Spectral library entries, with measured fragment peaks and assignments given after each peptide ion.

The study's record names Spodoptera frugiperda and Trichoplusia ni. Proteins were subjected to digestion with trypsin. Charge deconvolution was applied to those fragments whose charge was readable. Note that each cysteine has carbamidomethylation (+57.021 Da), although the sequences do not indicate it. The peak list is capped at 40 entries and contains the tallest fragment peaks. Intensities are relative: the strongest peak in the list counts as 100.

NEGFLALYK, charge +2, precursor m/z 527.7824
120.081 66 imm F
129.066 25
129.102 68 y1-H2O
130.086 50 y1-NH3
136.076 86 imm Y
147.113 93 y1
157.061 21
171.076 25
171.149 41
175.119 33
181.061 26
183.113 46
185.056 25
185.129 22 internal-LA
185.165 25
199.071 53
213.160 38
216.098 86 a2
218.150 30
226.082 43 b2-H2O
228.134 100
244.093 51 b2
246.124 32
286.139 33
298.209 22
300.155 29
310.176 96 y2
318.181 50 internal-GFL
331.234 42
344.124 46
389.215 43 internal-GFLA
399.223 51
423.260 43 y3
494.297 70 y4
607.382 30 y5
616.365 34
729.449 62
811.470 41 y7
828.516 35
950.498 22
Reliability: secure, 99%

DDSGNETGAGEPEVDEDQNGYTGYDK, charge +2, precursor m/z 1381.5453
147.113 13 y1
227.103 16 internal-EP
244.093 14 internal-NE
259.104 11 internal-SGN
262.140 31 y2
326.170 9 internal-PEV
388.144 13 internal-SGNE
425.205 12 y3
437.165 10 internal-TGYD
441.200 13 internal-PEVD
482.225 46 y4
503.171 9
583.273 58 y5
601.175 14 b6-NH3
618.199 25 b6
684.209 10
701.237 10 b7-H2O
702.216 14 b7-NH3
719.247 11 b7
741.232 14
746.342 14 y6
759.248 10 b8-NH3
803.361 38 y7
812.269 10
830.282 13 b9-NH3
847.307 13 b9
886.310 15 b10-H2O
904.327 9 b10
917.401 28 y8
998.335 11
1015.353 17 b11-H2O
1028.432 25 y9-NH3
1045.459 23 y9
1160.485 23 y10
1289.525 23 y11
1404.554 35 y12
1503.623 17 y13
1712.697 15 y15-NH3
1729.719 100 y15
1915.786 15 y17
Reliability: secure, 99%